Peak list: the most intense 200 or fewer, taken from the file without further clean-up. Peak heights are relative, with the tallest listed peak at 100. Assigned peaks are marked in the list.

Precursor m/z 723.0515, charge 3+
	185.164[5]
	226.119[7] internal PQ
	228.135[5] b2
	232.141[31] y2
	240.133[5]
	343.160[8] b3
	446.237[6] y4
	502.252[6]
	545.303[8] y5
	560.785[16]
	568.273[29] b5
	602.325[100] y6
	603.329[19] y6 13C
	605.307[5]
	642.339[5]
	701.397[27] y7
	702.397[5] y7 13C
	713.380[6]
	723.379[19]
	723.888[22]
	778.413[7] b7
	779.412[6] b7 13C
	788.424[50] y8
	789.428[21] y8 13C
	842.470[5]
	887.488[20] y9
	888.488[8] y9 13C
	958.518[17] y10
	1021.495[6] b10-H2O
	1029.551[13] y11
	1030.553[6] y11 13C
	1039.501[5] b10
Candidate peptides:
1. LNDPQPLSSSVAAVSVGVVDGR (high)
Modifications: none; Matched intensity: 81%; From protein: Ribonuclease PH (rph, A0A9R0P4U5); Location: 151-172; Neutral mass: 2166.133 Da; Order not fixed by the main ion series: L1-N2, P4-Q5, P6-L7, V19-D20, G21-R22

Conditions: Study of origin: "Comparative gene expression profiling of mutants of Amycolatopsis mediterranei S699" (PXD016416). Species sampled: Amycolatopsis mediterranei S699. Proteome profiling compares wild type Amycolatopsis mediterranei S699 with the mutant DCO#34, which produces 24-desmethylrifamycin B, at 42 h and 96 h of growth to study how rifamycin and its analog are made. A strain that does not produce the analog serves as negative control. Conditions of this sample: material: cells. Peptides were produced with trypsin as the protease. Source instrument: Q Exactive.